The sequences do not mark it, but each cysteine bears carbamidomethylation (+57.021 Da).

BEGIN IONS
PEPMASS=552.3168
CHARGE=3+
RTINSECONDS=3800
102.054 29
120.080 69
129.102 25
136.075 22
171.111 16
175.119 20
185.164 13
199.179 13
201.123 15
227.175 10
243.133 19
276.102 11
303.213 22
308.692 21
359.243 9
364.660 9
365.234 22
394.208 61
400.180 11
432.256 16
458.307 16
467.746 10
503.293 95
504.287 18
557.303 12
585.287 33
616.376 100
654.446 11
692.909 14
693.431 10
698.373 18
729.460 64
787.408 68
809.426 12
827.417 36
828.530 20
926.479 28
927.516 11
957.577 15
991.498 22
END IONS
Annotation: y1 +R at 175.12 | y2 +K at 303.21 | y3 +E at 432.26 | y4 +A at 503.29 | y5 +I at 616.38 | y5++ at 308.69 | y6 +L at 729.46 | y6++ at 365.23 | y7 +V at 828.53 | y8 +E at 957.58 | y12++ at 692.91 | b5 at 585.29 | b6 +I at 698.37 | b7 +E at 827.42 | b8 +V at 926.48 | a2 at 243.13 | internal LI-CO at 199.18 | internal LI at 227.18 | imm E at 102.05
Sequences that fit:
  [Acetyl]-DLKDAIEVLIAEKR | confident, 99%
Calculated monoisotopic mass: 1653.9301 Da; Taxon: Homo sapiens; Order taken from the database: D1-L2, K3-A5

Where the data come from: The sample was sourced from Homo sapiens. The proteins underwent trypsin digestion. Ions fragmented via HCD.